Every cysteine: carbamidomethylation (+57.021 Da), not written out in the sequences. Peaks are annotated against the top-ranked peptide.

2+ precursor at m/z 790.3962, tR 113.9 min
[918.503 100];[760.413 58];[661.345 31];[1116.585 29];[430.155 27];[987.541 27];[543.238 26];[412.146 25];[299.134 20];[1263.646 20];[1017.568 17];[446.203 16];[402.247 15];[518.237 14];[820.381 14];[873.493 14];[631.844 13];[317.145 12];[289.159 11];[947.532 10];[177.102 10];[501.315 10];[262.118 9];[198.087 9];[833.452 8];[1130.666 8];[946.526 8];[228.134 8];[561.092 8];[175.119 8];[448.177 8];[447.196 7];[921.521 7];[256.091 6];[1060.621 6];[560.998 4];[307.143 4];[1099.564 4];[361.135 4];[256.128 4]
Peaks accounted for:
175.119 → y1
289.159 → y2
402.247 → y3
501.315 → y4
661.345 → y5
760.413 → y6
873.493 → y7
987.541 → y8
1116.585 → y9
1263.646 → y10
317.145 → b3
820.381 → b7
1099.564 → y9-NH3
198.087 → b2-H2O
299.134 → b3-H2O
446.203 → b4-H2O
228.134 → internal NI
Possible identities: {"(+43.01)-TATFENIVCVLNR": 0.99}
Elemental formula: C67H110N20O22S
Error: -2.9 ppm
Share of listed intensity explained: 48%
Backbone bonds with an ion: 10 of 12
From protein: TNF receptor-associated factor 2 (TRAF2, Q12933)
Location: 279-291
Observed mass: 1578.778 Da
Residues whose order the peaks leave open: T1-T3

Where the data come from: In terms of species, the sample is from Homo sapiens. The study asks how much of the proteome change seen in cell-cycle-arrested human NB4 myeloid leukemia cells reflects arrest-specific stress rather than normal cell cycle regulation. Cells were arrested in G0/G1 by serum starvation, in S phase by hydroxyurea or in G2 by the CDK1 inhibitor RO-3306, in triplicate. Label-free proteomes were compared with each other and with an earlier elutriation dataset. The sample: strain: NB4; material: cells; medium: RPMI-1640; method: label-free nanoLC-MS/MS, Q Exactive, Top10 HCD. The protein sample was treated with trypsin for digestion. Peptide fragmentation: HCD.